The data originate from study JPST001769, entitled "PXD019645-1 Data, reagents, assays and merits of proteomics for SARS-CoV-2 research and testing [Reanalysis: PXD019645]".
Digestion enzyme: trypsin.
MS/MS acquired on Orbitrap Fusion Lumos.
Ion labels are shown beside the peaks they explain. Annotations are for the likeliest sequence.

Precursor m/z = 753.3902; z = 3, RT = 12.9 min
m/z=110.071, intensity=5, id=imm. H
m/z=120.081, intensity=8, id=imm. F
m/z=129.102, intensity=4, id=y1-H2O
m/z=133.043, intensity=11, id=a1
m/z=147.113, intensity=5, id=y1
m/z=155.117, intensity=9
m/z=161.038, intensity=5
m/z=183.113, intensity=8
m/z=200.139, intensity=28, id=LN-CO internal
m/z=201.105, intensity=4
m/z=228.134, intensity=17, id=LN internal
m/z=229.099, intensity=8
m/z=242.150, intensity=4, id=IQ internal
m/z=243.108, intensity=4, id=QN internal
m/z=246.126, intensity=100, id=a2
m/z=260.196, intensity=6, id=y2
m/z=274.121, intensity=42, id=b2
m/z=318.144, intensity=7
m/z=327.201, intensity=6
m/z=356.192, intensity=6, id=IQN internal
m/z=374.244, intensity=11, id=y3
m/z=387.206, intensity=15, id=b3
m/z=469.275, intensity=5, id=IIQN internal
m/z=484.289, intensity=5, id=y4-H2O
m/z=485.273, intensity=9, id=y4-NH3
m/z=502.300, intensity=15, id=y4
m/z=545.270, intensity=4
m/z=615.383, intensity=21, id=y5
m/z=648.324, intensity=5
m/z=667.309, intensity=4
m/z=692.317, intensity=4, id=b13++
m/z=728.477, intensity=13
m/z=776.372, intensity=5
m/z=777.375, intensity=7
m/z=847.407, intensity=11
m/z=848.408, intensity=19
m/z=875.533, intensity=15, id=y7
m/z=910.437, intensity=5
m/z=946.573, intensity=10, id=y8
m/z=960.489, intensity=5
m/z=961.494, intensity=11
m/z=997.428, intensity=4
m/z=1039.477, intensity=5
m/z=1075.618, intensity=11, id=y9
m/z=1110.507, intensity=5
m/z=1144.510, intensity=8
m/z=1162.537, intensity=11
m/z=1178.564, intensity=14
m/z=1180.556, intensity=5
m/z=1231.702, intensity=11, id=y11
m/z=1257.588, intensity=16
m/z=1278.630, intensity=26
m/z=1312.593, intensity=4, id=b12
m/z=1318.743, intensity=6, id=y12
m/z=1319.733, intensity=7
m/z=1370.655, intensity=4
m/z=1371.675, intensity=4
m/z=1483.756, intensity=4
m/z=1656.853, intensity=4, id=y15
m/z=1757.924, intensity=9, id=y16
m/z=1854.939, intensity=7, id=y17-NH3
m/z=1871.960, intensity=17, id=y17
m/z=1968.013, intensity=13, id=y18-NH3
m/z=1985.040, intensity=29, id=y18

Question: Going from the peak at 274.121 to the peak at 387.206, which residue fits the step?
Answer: The gap is 113.085, which matches leucine or isoleucine (L/I), residue mass 113.084.

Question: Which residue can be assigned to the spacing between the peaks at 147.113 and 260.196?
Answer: Observed difference: 113.083. Matching residue: leucine or isoleucine (L/I). Residue mass: 113.084.

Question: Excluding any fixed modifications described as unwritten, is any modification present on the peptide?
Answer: Yes. Mods: carbamidomethylation on C1.

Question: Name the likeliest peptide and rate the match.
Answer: C(cam)LLNTSNHSGVEAFIIQNIK
Match probability: 99%